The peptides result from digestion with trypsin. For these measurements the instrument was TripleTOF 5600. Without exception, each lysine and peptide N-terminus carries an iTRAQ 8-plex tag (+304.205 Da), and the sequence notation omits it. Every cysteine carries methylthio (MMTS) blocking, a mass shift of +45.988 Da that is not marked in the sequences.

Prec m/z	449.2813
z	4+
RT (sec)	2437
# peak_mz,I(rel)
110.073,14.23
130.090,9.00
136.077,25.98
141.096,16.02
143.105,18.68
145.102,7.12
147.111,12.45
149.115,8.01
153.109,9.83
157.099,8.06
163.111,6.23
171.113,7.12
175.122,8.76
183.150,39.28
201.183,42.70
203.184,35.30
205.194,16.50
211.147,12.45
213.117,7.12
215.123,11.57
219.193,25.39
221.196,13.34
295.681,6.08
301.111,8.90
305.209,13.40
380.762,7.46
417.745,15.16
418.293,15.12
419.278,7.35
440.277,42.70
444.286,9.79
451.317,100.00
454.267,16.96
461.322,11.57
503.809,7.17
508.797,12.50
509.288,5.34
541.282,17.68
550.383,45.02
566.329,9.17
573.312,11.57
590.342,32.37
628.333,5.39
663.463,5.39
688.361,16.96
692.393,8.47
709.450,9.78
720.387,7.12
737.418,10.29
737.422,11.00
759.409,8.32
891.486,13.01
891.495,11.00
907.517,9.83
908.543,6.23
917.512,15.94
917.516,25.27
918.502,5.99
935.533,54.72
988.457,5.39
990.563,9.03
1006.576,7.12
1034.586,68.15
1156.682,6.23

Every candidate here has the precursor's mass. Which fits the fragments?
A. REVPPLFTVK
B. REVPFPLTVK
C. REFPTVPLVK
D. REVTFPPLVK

(C)
Count the b and y ions that match: 4 for A, 4 for B, 11 for C and 8 for D.

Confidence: 99%
Peak annotations: 295.681 b2^2, 305.209 cleaved tag, 380.762 y4^2, 417.745 b4^2, 451.317 y1, 461.322 b1, 508.797 b6-H2O^2, 509.288 b6-NH3^2, 550.383 y2, 566.329 b7^2, 663.463 y3, 720.387 b3-NH3, 737.422 b3, 917.516 b5-H2O, 918.502 b5-NH3, 935.533 b5, 1034.586 b6